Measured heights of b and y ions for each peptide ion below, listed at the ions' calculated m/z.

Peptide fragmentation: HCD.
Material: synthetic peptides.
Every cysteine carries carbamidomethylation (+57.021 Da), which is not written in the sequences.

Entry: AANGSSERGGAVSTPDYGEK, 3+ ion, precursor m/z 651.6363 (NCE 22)
143.081 -> 312 b2
257.124 -> 156 b3
314.146 -> 94 b4
354.664 -> 187 y6^2+
401.178 -> 62 b5
405.187 -> 94 y7^2+
444.202 -> 62 b10^2+
448.703 -> 62 y8^2+
479.720 -> 281 b11^2+
496.240 -> 94 y4
498.238 -> 62 y9^2+
529.255 -> 531 b12^2+
572.771 -> 156 b13^2+
623.295 -> 156 b14^2+
708.320 -> 718 y6
729.334 -> 31 b16^2+
733.350 -> 94 y14^2+
776.866 -> 343 y15^2+
809.368 -> 250 y7
820.382 -> 375 y16^2+
848.892 -> 749 y17^2+
896.400 -> 812 y8
905.914 -> 999 y18^2+
941.432 -> 62 y19^2+
958.434 -> 281 b11
995.468 -> 94 y9
1057.502 -> 94 b12

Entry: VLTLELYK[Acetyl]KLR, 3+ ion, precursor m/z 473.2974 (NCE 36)
175.119 -> 250 y1
213.160 -> 250 b2
288.203 -> 200 y2
293.705 -> 50 y4^2+
314.207 -> 30 b3
375.237 -> 180 y5^2+
416.298 -> 300 y3
431.779 -> 260 y6^2+
496.300 -> 250 y7^2+
552.842 -> 220 y8^2+
586.404 -> 529 y4
603.366 -> 260 y9^2+
659.908 -> 50 y10^2+
749.467 -> 949 y5
862.551 -> 819 y6
991.594 -> 999 y7
1104.678 -> 150 y8
1205.725 -> 30 y9

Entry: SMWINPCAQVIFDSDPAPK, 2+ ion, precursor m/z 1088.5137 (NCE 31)
219.080 -> 140 b2
244.166 -> 350 y2
315.203 -> 30 y3
405.159 -> 999 b3
412.255 -> 749 y4
518.243 -> 200 b4
527.282 -> 30 y5
614.314 -> 180 y6
632.286 -> 100 b5
729.339 -> 150 b6
772.874 -> 210 y14^2+
829.896 -> 40 y15^2+
876.410 -> 300 y8
960.407 -> 20 b8
989.494 -> 310 y9
1088.562 -> 280 y10
1187.534 -> 20 b10
1216.621 -> 110 y11
1287.658 -> 100 y12
1447.689 -> 40 y13
1544.741 -> 430 y14
1658.784 -> 100 y15

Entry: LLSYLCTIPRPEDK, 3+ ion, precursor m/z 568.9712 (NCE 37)
147.113 -> 100 y1
227.175 -> 290 b2
262.140 -> 120 y2
314.207 -> 40 b3
371.198 -> 30 y6^2+
477.271 -> 20 b4
488.235 -> 130 y4
558.279 -> 160 y9^2+
614.821 -> 90 y10^2+
644.336 -> 60 y5
696.353 -> 20 y11^2+
739.869 -> 20 y12^2+
741.389 -> 999 y6
854.473 -> 210 y7
955.521 -> 440 y8
1115.551 -> 480 y9
1228.635 -> 160 y10

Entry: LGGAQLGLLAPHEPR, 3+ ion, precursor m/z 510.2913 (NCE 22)
171.113 -> 210 b2
175.119 -> 20 y1
228.134 -> 90 b3
272.172 -> 150 y2
299.171 -> 90 b4
318.167 -> 160 y5^2+
353.685 -> 80 y6^2+
427.230 -> 70 b5
466.769 -> 60 y8^2+
495.280 -> 549 y9^2+
538.273 -> 20 y4
540.314 -> 110 b6
551.822 -> 320 y10^2+
597.336 -> 30 b7
615.851 -> 290 y11^2+
629.351 -> 100 b13^2+
635.326 -> 330 y5
651.370 -> 150 y12^2+
679.881 -> 509 y13^2+
706.363 -> 120 y6
708.391 -> 999 y14^2+
710.420 -> 70 b8
819.447 -> 70 y7
823.504 -> 30 b9
894.541 -> 30 b10
989.553 -> 30 y9

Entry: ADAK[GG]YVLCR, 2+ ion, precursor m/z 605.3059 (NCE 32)
175.119 -> 90 y1
187.071 -> 80 b2
258.108 -> 30 b3
335.150 -> 150 y2
448.234 -> 300 y3
476.755 -> 110 y6^2+
500.246 -> 60 b4
512.274 -> 80 y7^2+
547.302 -> 370 y4
569.787 -> 20 y8^2+
663.310 -> 30 b5
710.365 -> 999 y5
762.378 -> 20 b6
952.503 -> 140 y6
1023.540 -> 80 y7
1138.567 -> 10 y8

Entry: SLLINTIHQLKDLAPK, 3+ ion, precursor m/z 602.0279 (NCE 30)
147.113 -> 50 y1
201.123 -> 539 b2
244.166 -> 400 y2
314.207 -> 220 b3
315.203 -> 70 y3
427.292 -> 10 b4
428.287 -> 100 y4
525.309 -> 100 y9^2+
543.314 -> 40 y5
581.851 -> 60 y10^2+
632.375 -> 120 y11^2+
671.409 -> 30 y6
689.396 -> 709 y12^2+
745.938 -> 739 y13^2+
784.493 -> 30 y7
802.480 -> 999 y14^2+
912.551 -> 60 y8
1049.610 -> 120 y9
1162.694 -> 20 y10

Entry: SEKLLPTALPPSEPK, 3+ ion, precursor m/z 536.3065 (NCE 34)
147.113 -> 40 y1
187.108 -> 10 y3^2+
217.082 -> 30 b2
244.166 -> 200 y2
279.150 -> 20 y5^2+
327.676 -> 340 y6^2+
334.703 -> 20 b6^2+
345.177 -> 20 b3
385.226 -> 20 b7^2+
420.745 -> 20 b8^2+
458.261 -> 60 b4
460.240 -> 30 y4
557.293 -> 300 y5
571.345 -> 160 b5
654.346 -> 999 y6
767.430 -> 40 y7
769.445 -> 50 b7
838.467 -> 20 y8
840.483 -> 230 b8
953.567 -> 30 b9

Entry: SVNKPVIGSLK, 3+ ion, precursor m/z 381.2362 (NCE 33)
147.113 -> 410 y1
187.108 -> 250 b2
260.197 -> 200 y2
301.151 -> 60 b3
313.187 -> 20 b6^2+
347.229 -> 160 y3
357.231 -> 90 y7^2+
404.250 -> 779 y4
421.279 -> 40 y8^2+
429.246 -> 70 b4
478.300 -> 40 y9^2+
517.334 -> 549 y5
526.298 -> 110 b5
616.403 -> 140 y6
625.367 -> 150 b6
713.456 -> 999 y7
841.551 -> 20 y8

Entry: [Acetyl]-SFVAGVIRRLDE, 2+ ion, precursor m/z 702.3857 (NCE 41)
148.060 -> 20 y1
263.087 -> 40 y2
277.118 -> 380 b2
376.187 -> 450 b3
447.224 -> 110 b4
450.767 -> 20 y7^2+
479.277 -> 30 y8^2+
504.245 -> 90 b5
514.804 -> 180 b9^2+
532.273 -> 70 y4
564.330 -> 60 y10^2+
571.346 -> 40 b10^2+
603.314 -> 10 b6
628.859 -> 559 b11^2+
637.864 -> 999 y11^2+
872.499 -> 10 b8
957.548 -> 20 y8
1028.585 -> 40 y9

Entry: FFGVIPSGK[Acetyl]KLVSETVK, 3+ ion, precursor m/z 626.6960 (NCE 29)
147.113 -> 40 y1
295.144 -> 130 b2
352.166 -> 120 b3
451.234 -> 40 b4
537.332 -> 20 y9^2+
564.318 -> 20 b5
565.843 -> 30 y10^2+
609.359 -> 30 y11^2+
657.885 -> 999 y12^2+
658.392 -> 839 b12^2+
714.427 -> 290 y13^2+
792.472 -> 180 y15^2+
866.006 -> 30 y16^2+
903.551 -> 60 y8
1130.678 -> 30 y10
1217.710 -> 30 y11
1314.763 -> 220 y12
1315.777 -> 180 b12

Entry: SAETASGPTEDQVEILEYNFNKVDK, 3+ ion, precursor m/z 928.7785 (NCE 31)
147.113 -> 150 y1
159.076 -> 999 b2
262.140 -> 230 y2
288.119 -> 539 b3
361.208 -> 230 y3
389.167 -> 300 b4
460.204 -> 240 b5
489.303 -> 200 y4
514.264 -> 30 y8^2+
547.236 -> 60 b6
603.346 -> 290 y5
604.257 -> 70 b7
635.327 -> 40 y10^2+
750.414 -> 200 y6
756.391 -> 20 y12^2+
864.457 -> 350 y7
869.954 -> 80 y14^2+
927.468 -> 130 y15^2+
991.989 -> 70 y16^2+
1027.521 -> 490 y8
1042.513 -> 70 y17^2+
1091.039 -> 350 y18^2+
1119.550 -> 400 y19^2+
1156.563 -> 490 y9
1163.066 -> 320 y20^2+
1198.584 -> 140 y21^2+
1249.108 -> 90 y22^2+
1269.647 -> 579 y10
1382.731 -> 260 y11
1511.774 -> 450 y12
1610.842 -> 150 y13
1738.901 -> 60 y14
1853.928 -> 80 y15

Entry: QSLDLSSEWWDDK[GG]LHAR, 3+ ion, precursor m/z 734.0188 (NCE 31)
175.119 -> 260 y1
216.098 -> 240 b2
246.156 -> 410 y2
329.182 -> 90 b3
369.722 -> 130 y5^2+
383.215 -> 609 y3
427.236 -> 80 y6^2+
444.209 -> 80 b4
484.749 -> 130 y7^2+
496.299 -> 360 y4
577.789 -> 280 y8^2+
670.828 -> 440 y9^2+
735.350 -> 140 y10^2+
738.437 -> 290 y5
778.866 -> 450 y11^2+
822.382 -> 999 y12^2+
853.464 -> 370 y6
878.924 -> 340 y13^2+
936.437 -> 410 y14^2+
968.491 -> 859 y7
992.979 -> 190 y15^2+
1036.495 -> 120 y16^2+
1154.570 -> 629 y8
1340.649 -> 220 y9